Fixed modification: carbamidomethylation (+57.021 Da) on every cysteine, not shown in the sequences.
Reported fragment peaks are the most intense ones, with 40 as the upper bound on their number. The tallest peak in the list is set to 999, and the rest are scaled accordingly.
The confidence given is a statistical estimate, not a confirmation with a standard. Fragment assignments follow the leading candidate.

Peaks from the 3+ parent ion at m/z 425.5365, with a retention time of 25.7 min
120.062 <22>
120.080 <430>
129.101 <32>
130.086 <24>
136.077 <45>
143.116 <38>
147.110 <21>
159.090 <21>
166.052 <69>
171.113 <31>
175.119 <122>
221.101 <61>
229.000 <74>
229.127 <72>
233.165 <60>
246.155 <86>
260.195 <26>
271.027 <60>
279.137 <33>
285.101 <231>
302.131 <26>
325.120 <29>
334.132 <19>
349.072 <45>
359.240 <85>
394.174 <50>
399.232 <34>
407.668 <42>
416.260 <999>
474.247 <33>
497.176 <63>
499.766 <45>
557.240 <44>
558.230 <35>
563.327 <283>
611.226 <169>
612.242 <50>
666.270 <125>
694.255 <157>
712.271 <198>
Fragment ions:
- 175.119: y1+ +R
- 246.155: y2+ +A
- 359.240: y3+ +L
- 416.260: y4+ +G
- 563.327: y5+ +F
- 285.101: b2+ +M(+15.99)H
- 497.176: b4+ +PD
- 611.226: b5+ +N
- 712.271: b6+ +T
- 229.127: y2-NH3+
- 399.232: y4-NH3+
- 221.101: b2-CH4SO+
- 694.255: b6-H2O+
- 143.116: internal GL-CO
- 171.113: internal GL
- 120.080: Imm-F
First choice: M(+15.99)HPDNTFGLAR (confidence 0.99)
PTMs: oxidation on M1; Molecular formula: C54H83N17O17S; Monoisotopic mass: 1273.5874 Da; Bond coverage: 8 of 10; Neutral mass: 1273.588 Da

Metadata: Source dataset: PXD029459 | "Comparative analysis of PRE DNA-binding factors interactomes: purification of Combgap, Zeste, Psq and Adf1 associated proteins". Sample origin: Drosophila melanogaster. Sample details: strain: S2 cells; material: nuclear extract; extract: immunoprecipitation eluate. Protein cleavage by trypsin. Instrument for these spectra: Orbitrap Fusion Lumos.